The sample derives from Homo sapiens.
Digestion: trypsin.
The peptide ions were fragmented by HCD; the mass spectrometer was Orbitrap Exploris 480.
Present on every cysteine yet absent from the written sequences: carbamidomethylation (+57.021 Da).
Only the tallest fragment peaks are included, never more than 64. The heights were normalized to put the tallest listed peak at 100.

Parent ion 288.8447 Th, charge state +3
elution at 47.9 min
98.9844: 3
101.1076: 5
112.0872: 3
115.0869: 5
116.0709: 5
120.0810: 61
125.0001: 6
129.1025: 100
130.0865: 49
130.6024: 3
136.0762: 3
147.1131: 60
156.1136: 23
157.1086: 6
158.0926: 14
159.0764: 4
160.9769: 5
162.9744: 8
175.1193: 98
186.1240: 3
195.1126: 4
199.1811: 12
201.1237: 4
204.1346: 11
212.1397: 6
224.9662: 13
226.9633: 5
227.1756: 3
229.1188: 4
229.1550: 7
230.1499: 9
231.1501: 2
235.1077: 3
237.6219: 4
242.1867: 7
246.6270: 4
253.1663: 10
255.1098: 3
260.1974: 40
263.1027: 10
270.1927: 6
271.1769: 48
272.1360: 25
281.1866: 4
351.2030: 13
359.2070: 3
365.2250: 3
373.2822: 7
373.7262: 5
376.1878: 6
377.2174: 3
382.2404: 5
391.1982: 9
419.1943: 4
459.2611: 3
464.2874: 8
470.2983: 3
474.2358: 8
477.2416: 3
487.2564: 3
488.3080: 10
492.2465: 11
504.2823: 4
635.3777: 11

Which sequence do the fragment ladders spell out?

Precursor m/z 288.8447 at 3+ works out to 863.512 Da neutral mass.

For the y series, read from the C-terminus and start from water plus a proton (19.018):
y1 147.1131: +128.0953 = K
y2 260.1974: +113.0843 = L/I
y3 373.2822: +113.0848 = L/I
y4 488.3080: +115.0258 = D
y5 635.3777: +147.0697 = F
End of the y ladder to MH+: 229.14 = perhaps K + T (order unknown)

b series, read from the N-terminus, beginning at a proton (1.007):
b2 230.1499: +229.1426 = perhaps K + T (order unknown)
b3 377.2174: +147.0675 = F
b4 492.2465: +115.0291 = D
From the last b ion to the whole peptide (MH+, less water): 354.26 = a gap that this step does not resolve

Sequence with mass gaps: {229.1426}FDLLK. Any L could be I.

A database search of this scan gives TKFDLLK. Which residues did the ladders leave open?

- TK: calculated 229.143, observed 229.1426
Whole peptide: calculated 863.512 Da, measured 863.512.

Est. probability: 99%
Assignments: imm(K) (101.1076), imm(F) (120.0810), y1-18 (129.1025), y1-17 (130.0865), y2(2+) (130.6024), y1 (147.1131), b2-18 (212.1397), b2 (230.1499), b4-18(2+) (237.6219), y2-18 (242.1867), b4(2+) (246.6270), y2 (260.1974), b3-18 (359.2070), y3 (373.2822), y6-17(2+) (373.7262), int. FDL (376.1878), b3 (377.2174), y6(2+) (382.2404), int. KFD (391.1982), y4-18 (470.2983), b4-18 (474.2358), y4 (488.3080), b4 (492.2465), int. KFDL (504.2823), y5 (635.3777)